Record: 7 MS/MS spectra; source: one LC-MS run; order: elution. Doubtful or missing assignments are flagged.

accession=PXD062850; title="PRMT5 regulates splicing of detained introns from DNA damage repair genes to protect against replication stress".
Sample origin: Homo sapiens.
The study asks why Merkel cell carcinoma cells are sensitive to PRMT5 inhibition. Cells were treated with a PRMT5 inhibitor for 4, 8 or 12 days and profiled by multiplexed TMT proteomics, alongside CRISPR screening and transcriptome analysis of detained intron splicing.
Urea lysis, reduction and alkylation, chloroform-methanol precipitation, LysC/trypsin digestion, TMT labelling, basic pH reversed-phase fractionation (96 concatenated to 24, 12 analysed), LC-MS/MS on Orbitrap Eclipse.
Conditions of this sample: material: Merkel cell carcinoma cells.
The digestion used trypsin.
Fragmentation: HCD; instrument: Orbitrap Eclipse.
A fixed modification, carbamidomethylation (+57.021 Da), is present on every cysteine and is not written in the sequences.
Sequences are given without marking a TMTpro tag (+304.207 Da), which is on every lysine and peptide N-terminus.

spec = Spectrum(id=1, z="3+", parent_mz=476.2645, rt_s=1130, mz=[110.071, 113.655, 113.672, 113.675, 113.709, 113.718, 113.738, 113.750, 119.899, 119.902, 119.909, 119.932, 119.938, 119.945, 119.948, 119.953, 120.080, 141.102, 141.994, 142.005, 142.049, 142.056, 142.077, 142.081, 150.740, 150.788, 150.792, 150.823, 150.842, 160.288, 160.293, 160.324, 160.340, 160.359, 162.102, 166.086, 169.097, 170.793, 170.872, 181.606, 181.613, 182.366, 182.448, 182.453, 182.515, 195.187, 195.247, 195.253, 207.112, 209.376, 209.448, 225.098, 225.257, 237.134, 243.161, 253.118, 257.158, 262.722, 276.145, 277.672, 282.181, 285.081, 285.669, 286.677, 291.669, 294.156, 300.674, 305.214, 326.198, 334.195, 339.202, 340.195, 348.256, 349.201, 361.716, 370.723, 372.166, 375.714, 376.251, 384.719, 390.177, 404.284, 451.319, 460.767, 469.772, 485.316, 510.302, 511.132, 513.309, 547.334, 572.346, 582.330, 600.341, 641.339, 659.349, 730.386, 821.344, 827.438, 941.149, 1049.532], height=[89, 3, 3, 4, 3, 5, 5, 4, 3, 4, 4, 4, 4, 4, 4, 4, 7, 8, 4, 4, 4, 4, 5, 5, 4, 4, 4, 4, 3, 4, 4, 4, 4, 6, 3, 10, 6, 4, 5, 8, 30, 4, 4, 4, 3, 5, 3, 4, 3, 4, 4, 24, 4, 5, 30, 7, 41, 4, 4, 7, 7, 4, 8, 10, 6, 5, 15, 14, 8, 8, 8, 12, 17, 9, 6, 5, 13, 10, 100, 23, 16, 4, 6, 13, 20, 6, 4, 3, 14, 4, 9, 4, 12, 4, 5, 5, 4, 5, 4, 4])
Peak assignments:
110.071 → imm H
120.080 → imm F
141.102 → PA-CO internal
166.086 → y_1+
169.097 → PA internal
225.098 → HS internal
237.134 → VH internal
253.118 → y_2+
257.158 → b_2++
282.181 → PAL internal
291.669 → b_3-H2O++
294.156 → GVH internal
300.674 → b_3++
305.214 → whole tag
339.202 → PALG internal
340.195 → b_4-H2O++
348.256 → a_1+
349.201 → b_4++
372.166 → y_3-H2O+
375.714 → b_5-H2O++
376.251 → b_1+
384.719 → b_5++
390.177 → y_3+
460.767 → b_7-H2O++
469.772 → b_7++
485.316 → a_2+
510.302 → b_8-H2O++
513.309 → b_2+
572.346 → a_3+
582.330 → b_3-H2O+
600.341 → b_3+
641.339 → y_6-H2O+
659.349 → y_6+
730.386 → y_7+
827.438 → y_8+
Ranking:
* AHSPALGVHSF, probability 99%

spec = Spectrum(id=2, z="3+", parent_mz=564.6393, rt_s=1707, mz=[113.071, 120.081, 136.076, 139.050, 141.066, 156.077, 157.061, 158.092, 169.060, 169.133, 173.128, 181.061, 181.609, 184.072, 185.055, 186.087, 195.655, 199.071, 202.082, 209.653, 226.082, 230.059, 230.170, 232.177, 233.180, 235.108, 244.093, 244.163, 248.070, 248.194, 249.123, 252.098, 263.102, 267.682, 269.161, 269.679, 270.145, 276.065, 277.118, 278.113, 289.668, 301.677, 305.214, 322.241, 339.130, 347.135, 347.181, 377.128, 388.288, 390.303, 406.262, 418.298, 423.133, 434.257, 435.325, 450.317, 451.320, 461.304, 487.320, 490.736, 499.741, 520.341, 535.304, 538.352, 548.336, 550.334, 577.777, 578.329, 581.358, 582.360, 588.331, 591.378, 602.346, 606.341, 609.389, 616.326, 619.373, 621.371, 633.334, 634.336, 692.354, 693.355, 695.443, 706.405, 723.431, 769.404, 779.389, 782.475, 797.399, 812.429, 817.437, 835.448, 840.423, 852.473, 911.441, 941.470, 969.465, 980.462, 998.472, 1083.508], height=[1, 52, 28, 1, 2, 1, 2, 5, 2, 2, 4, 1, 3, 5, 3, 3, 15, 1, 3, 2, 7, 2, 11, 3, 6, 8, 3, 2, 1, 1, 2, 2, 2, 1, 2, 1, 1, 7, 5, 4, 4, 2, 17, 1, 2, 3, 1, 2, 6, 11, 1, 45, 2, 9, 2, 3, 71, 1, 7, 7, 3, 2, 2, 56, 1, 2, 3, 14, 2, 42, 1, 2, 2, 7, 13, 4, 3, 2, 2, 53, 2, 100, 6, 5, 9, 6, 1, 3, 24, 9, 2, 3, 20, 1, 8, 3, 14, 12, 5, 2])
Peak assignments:
120.081 → imm F
158.092 → NA-CO internal
186.087 → NA internal
226.082 → EN-H2O internal
235.108 → DF-CO internal
244.093 → EN internal
248.070 → CD-CO internal
249.123 → FE-CO internal
263.102 → DF internal
269.679 → y_2++
276.065 → CD internal
277.118 → FE internal
305.214 → whole tag
390.303 → a_1+
418.298 → b_1+
423.133 → CDF internal
451.320 → y_1+
520.341 → y_2-H2O+
538.352 → y_2+
550.334 → a_2+
578.329 → b_2+
591.378 → y_3-H2O+
609.389 → y_3+
693.355 → b_3+
706.405 → y_4-NH3+
723.431 → y_4+
812.429 → a_4+
835.448 → y_5-NH3+
840.423 → b_4+
852.473 → y_5+
941.470 → a_5+
969.465 → b_5+
1083.508 → b_6+
Ranking:
* ICDFENASK, probability 90%

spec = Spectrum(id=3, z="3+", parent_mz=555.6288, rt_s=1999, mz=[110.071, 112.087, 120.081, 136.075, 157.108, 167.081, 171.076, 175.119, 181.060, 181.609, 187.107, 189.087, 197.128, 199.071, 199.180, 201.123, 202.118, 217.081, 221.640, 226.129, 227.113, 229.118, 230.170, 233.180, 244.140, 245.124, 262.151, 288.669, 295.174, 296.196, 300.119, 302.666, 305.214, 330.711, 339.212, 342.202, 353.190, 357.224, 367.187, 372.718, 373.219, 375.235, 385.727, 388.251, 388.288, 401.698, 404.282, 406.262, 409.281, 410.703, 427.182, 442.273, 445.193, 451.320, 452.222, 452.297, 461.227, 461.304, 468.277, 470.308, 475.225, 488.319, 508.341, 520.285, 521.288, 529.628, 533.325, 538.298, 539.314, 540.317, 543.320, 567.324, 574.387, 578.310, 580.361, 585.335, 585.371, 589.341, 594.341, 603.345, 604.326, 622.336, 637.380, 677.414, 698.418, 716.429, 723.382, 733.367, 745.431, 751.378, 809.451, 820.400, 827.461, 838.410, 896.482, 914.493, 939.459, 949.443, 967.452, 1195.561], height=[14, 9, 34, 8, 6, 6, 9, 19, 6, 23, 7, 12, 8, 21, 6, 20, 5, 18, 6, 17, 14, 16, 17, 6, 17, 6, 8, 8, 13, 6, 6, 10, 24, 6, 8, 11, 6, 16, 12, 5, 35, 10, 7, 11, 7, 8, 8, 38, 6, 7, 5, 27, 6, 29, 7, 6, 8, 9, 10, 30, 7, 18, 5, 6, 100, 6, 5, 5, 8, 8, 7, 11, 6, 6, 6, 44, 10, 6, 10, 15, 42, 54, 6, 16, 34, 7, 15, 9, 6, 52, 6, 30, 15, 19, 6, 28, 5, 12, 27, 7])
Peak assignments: no ion series assigned
Ranking: not identified

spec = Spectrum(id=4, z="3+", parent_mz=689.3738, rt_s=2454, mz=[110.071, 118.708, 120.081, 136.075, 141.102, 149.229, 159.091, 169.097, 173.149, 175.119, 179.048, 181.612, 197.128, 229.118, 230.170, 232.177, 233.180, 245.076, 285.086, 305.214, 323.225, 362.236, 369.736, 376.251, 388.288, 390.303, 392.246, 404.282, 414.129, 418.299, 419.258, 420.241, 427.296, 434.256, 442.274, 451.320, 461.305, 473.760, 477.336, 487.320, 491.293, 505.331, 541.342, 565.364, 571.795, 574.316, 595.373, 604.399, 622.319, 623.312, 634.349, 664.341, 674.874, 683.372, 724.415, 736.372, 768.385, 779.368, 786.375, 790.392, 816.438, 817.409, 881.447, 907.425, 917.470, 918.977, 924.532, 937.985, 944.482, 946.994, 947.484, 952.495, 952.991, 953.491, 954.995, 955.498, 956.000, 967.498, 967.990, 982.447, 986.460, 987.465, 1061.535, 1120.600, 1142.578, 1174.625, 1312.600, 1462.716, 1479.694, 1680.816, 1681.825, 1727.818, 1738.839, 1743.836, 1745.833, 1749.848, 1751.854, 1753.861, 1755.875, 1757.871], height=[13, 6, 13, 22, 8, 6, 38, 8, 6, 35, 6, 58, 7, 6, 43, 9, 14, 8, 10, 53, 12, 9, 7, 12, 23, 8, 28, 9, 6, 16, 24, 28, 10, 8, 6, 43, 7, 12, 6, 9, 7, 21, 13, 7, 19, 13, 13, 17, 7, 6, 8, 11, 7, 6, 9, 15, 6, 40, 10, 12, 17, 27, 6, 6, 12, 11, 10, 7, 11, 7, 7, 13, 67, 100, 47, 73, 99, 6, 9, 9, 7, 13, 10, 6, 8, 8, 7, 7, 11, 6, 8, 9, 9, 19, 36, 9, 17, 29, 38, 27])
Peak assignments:
305.214 → whole tag
392.246 → b_1+
451.320 → y_1+
477.336 → a_2+
487.320 → b_2-H2O+
505.331 → b_2+
595.373 → y_3+
604.399 → b_3+
683.372 → precursor-H2O+++
724.415 → y_4+
924.532 → y_6+
1061.535 → y_7+
1142.578 → b_7+
1174.625 → y_8+
1462.716 → y_10+
Ranking:
* SIVCQIDTVEGSK + a sodium ion in place of a proton (+21.982 Da) (site open), probability 40%
* something unlisted, probability 60%

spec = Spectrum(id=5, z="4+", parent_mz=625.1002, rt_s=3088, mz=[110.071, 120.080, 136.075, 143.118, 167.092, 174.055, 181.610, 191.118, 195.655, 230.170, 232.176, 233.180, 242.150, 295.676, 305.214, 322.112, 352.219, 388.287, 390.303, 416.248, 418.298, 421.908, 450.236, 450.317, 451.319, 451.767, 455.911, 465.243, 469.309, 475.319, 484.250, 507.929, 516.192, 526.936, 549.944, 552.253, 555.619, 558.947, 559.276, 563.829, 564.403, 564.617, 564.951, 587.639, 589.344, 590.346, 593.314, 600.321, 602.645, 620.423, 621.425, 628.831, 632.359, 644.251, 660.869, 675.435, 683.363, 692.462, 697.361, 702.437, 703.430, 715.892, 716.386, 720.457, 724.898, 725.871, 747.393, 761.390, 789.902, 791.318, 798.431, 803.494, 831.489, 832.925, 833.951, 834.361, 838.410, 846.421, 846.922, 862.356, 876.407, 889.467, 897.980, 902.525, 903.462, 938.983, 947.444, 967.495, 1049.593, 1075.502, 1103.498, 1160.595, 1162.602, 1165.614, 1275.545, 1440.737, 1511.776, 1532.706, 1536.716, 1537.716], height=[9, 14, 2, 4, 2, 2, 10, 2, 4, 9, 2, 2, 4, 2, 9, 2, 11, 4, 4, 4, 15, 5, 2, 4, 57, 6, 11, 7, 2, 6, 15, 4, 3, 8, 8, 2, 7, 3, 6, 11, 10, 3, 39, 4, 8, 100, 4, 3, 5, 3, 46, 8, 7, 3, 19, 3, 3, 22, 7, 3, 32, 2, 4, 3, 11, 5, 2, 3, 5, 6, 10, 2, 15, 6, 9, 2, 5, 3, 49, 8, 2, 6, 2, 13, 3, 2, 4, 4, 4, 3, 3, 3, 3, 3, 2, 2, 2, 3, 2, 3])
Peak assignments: no ion series assigned
Ranking: unidentified

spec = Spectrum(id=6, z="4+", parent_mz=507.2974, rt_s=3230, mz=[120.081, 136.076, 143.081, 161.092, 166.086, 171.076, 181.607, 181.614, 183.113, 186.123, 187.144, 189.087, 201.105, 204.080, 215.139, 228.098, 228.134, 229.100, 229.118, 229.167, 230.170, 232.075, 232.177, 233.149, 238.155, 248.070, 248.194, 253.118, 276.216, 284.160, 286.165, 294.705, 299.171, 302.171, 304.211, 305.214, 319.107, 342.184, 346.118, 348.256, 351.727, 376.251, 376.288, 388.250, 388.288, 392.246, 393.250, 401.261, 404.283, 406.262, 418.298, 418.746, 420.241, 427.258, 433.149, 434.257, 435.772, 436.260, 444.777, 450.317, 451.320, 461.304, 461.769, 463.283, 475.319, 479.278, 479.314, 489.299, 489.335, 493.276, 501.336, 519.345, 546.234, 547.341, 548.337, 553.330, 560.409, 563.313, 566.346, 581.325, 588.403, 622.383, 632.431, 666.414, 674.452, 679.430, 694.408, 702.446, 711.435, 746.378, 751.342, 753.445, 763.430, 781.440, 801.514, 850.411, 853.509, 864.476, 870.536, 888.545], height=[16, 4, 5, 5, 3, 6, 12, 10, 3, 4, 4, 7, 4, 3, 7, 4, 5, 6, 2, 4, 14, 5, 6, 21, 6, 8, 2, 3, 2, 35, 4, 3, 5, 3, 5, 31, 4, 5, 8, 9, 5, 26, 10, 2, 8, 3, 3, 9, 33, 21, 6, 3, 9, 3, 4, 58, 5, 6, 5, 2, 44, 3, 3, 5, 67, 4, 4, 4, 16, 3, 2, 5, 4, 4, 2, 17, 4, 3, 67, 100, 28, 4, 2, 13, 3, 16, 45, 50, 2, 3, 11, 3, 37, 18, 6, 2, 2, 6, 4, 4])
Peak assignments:
299.171 → ALN internal
305.214 → whole tag
319.107 → SCA internal
346.118 → CAN internal
376.288 → a_1+
388.250 → y_4-NH3++
404.283 → b_1+
433.149 → SCAN internal
444.777 → y_5-H2O++
451.320 → y_1+
475.319 → b_2+
489.299 → y_6++
548.337 → y_2-H2O+
560.409 → a_3+
566.346 → y_2+
588.403 → b_3+
674.452 → a_4+
679.430 → y_3+
702.446 → b_4+
801.514 → b_5+
870.536 → b_6-H2O+
888.545 → b_6+
Ranking:
* VALNVSCANLLDK via the M+1 peak, probability 99%

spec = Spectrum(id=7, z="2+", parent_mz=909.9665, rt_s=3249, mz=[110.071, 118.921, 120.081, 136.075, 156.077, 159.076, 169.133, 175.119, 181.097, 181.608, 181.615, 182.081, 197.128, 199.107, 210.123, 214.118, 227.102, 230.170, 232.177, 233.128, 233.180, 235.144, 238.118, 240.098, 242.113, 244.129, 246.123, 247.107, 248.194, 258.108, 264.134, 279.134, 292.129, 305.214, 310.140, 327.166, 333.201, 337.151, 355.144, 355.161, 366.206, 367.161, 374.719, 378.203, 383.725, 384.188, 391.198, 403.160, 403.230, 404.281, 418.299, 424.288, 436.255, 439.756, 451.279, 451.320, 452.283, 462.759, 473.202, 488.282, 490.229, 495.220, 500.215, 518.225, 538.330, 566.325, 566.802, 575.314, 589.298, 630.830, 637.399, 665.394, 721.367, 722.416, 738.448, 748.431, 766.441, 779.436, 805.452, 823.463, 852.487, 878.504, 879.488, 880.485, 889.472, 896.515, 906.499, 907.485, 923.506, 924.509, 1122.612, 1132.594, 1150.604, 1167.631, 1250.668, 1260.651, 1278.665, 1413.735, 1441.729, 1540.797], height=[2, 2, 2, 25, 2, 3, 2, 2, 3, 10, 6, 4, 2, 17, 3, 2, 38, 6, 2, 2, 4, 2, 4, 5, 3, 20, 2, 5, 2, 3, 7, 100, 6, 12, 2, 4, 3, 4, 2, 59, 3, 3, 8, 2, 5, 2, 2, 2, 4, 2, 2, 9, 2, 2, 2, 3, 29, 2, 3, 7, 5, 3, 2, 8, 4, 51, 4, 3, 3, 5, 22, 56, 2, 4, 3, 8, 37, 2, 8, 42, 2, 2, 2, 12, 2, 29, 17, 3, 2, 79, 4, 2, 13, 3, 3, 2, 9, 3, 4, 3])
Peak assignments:
120.081 → imm F
136.075 → imm Y
159.076 → TG internal
169.133 → VP-CO internal
181.097 → TP-H2O internal
182.081 → y_1+
197.128 → VP internal
199.107 → TP internal
214.118 → NV internal
227.102 → PE internal
240.098 → EQ-H2O internal
258.108 → EQ internal
264.134 → QY-CO internal
279.134 → y_2+
292.129 → QY internal
305.214 → whole tag
337.151 → PEQ-H2O internal
355.161 → PEQ internal
378.203 → y_3+
391.198 → QYV internal
424.288 → a_1+
452.283 → b_1+
518.225 → PEQY internal
538.330 → a_2+
566.325 → b_2+
637.399 → a_3+
665.394 → b_3+
738.448 → a_4+
748.431 → b_4-H2O+
766.441 → b_4+
805.452 → b_5-H2O+
823.463 → b_5+
896.515 → a_6+
906.499 → b_6-H2O+
907.485 → b_6-NH3+
924.509 → b_6+
1122.612 → a_8+
1132.594 → b_8-H2O+
1150.604 → b_8+
1250.668 → a_9+
1260.651 → b_9-H2O+
1278.665 → b_9+
1413.735 → a_10+
1441.729 → b_10+
1540.797 → b_11+
Ranking:
* FNVTGTPEQYVPY, probability 99%